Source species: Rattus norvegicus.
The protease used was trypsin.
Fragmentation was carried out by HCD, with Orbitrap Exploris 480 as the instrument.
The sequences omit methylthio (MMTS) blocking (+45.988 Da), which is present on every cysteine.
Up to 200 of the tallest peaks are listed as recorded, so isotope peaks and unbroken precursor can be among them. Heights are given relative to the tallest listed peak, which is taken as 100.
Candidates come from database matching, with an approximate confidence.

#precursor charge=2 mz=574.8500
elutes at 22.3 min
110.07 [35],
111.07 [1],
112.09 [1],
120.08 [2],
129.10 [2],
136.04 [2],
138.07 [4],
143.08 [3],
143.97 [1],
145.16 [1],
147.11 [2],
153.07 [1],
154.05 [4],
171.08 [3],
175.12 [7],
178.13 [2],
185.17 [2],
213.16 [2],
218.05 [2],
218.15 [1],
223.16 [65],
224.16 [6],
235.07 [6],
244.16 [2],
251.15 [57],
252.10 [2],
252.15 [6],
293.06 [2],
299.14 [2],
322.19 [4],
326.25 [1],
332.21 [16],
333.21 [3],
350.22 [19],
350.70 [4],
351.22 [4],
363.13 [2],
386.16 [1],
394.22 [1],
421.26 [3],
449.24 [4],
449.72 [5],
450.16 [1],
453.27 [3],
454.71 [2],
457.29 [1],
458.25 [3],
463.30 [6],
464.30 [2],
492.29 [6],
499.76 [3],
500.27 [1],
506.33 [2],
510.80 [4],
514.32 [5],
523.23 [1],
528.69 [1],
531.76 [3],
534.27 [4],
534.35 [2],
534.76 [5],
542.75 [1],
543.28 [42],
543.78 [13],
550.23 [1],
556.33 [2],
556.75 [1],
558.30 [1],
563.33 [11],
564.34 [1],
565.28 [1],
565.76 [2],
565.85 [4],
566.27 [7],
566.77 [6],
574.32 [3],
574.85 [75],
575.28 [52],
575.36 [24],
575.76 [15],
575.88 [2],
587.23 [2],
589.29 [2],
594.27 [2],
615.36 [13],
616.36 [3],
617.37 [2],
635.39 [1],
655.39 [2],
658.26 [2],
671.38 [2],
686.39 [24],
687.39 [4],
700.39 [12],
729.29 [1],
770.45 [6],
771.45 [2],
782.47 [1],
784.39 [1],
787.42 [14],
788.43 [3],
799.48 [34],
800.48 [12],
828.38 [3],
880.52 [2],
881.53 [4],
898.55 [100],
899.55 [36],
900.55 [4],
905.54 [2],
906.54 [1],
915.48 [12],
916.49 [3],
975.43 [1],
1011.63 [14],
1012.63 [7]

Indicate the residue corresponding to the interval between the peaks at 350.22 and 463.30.
The residue mass of leucine or isoleucine (L/I) is 113.08, which matches the gap of 113.08.

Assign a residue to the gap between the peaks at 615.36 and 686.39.
Delta = 71.03; match: alanine (A) (residue mass 71.04).

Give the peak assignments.
y_9	898.55
precursor^2	574.85
a_2	223.16
b_2	251.15
y_9 isotope	899.55
imm(H)	110.07
y_8	799.48
y_7	686.39
b_3	350.22
b_3-H2O	332.21
y_10	1011.63
y_6	615.36
y_8 isotope	800.48
y_10 isotope	1012.63
b_2 isotope	252.15
b_4	463.30
a_2 isotope	224.16
y_9 2nd isotope	900.55
precursor-H2O^2	565.85
y_9-NH3	881.53
b_9^2	453.27
y_6 isotope	616.36
b_3-H2O isotope	333.21
y_2	244.16
y_1-H2O	129.10
y_1	147.11
y_6 2nd isotope	617.37
internal IV	213.16
internal IV-CO	185.17
b_4 isotope	464.30
b_9	905.54
b_6	635.39
y_4	457.29
b_9 isotope	906.54
imm(R-NH3)	112.09
internal IVI	326.25
imm(H) isotope	111.07

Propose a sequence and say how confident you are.
HIVIATGGRPK, probability 0.99

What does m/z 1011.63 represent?
At m/z 1011.63 the ion is y_10, which denotes the last 10 residues (IVIATGGRPK), charge 1+.